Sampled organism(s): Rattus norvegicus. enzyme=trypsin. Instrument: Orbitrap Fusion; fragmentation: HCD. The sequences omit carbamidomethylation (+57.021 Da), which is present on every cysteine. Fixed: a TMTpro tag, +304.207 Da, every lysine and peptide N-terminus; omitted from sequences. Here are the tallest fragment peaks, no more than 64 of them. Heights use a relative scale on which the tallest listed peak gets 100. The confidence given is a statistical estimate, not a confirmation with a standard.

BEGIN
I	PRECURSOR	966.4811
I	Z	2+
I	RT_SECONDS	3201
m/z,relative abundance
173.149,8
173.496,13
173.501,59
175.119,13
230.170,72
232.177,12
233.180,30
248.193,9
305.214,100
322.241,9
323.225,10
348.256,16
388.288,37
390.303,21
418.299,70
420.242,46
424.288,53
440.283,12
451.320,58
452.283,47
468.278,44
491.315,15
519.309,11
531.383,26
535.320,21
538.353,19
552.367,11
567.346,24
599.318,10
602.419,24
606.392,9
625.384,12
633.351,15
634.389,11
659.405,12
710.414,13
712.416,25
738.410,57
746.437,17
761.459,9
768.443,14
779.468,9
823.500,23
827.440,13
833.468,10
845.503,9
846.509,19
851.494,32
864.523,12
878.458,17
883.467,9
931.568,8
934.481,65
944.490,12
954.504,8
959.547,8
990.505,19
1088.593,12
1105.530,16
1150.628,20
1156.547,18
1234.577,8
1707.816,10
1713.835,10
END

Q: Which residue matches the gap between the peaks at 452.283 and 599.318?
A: The gap amounts to 147.035; the matching residue is methionine (M) with oxidation at residue mass 147.035.

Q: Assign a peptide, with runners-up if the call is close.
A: FM[Oxidation]VEDYDSSSK, secure, 99%

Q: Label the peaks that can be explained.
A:
305.21: tag ion
424.29: a1
451.32: y1
452.28: b1
535.32: b2-CH4SO
538.35: y2
599.32: b2
625.38: y3
634.39: b3-CH4SO
712.42: y4
878.46: b5-CH4SO
934.48: precursor-CH4SO++
990.51: y6
1156.55: b7-CH4SO
1234.58: y8

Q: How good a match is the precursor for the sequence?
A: m/z (calc) = 966.4812; error = -0.2 ppm.

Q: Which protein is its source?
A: 1-phosphatidylinositol 4,5-bisphosphate phosphodiesterase delta-1 (Plcd1, P10688), residues 702 to 712.

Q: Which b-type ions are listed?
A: b1 and b2.